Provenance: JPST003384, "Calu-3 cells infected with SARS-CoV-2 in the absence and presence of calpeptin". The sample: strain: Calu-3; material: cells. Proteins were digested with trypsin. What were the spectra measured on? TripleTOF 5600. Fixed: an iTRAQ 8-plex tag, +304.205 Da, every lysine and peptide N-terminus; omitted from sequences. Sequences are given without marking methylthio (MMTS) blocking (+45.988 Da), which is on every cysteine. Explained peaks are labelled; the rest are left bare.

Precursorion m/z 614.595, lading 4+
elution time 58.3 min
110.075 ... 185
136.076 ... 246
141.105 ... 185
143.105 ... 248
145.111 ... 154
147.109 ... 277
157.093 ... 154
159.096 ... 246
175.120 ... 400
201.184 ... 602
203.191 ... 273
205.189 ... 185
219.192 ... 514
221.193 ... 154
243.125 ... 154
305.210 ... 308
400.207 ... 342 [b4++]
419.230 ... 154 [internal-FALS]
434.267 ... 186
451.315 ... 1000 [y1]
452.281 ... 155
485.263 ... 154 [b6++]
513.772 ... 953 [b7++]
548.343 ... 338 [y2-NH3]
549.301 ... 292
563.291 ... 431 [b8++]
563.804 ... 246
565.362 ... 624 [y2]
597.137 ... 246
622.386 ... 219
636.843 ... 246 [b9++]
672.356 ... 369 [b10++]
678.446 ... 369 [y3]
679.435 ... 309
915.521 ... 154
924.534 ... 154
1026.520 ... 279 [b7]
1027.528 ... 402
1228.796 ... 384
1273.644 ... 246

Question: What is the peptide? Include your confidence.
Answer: NHQDVAGVFALSSFLNK (very high, 99%)

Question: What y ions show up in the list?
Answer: y1, y2 and y3.

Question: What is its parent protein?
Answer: Lysophospholipase-like protein 1 (LYPLAL1, Q5VWZ2), residues 137 to 153.

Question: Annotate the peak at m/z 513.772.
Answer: The signal at m/z 513.772 corresponds to b7++, namely the first 7 residues (NHQDVAG), charge 2+.